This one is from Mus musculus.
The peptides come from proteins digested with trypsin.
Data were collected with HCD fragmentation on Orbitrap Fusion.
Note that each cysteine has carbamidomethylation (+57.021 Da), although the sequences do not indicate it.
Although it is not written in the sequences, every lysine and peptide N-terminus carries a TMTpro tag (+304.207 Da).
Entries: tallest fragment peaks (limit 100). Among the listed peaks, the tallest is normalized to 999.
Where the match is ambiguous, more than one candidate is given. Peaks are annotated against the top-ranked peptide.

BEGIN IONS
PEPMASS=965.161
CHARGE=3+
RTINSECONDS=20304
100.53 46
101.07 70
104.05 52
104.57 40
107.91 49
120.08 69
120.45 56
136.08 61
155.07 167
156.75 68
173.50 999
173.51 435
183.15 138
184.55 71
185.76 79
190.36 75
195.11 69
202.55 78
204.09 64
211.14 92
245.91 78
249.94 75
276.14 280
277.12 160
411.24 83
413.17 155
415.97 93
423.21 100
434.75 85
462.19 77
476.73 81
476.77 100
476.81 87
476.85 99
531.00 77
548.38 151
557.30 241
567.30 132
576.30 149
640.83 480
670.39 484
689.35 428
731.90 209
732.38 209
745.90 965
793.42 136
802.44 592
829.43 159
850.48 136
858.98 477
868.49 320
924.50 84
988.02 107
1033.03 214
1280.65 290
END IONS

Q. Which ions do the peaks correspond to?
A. y6 732.38, y7 829.43, b2 557.30, b3 670.39, b5 868.49, b5++ 434.75, b8++ 576.30, b9 1280.65, b9++ 640.83, b10++ 689.35, b11++ 745.90, b12++ 802.44, b13++ 858.98, b14++ 924.50, b16++ 1033.03, y2-H2O 276.14, y2-NH3 277.12, b5-H2O 850.48, b8-H2O++ 567.30, int LP-CO 183.15, int PP 195.11, int LP 211.14, int PGEE 413.17, int PPPM 423.21, int LMCG 462.19, Imm-Q 101.07, Imm-M 104.05, Imm-F 120.08

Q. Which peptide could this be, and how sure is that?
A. DHLPTPGEEPLILMCGPPPMIQF (near certain)

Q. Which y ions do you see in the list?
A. y6 and y7.

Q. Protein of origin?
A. NADH-cytochrome b5 reductase 3 (Cyb5r3, Q9DCN2), residues 260 to 282.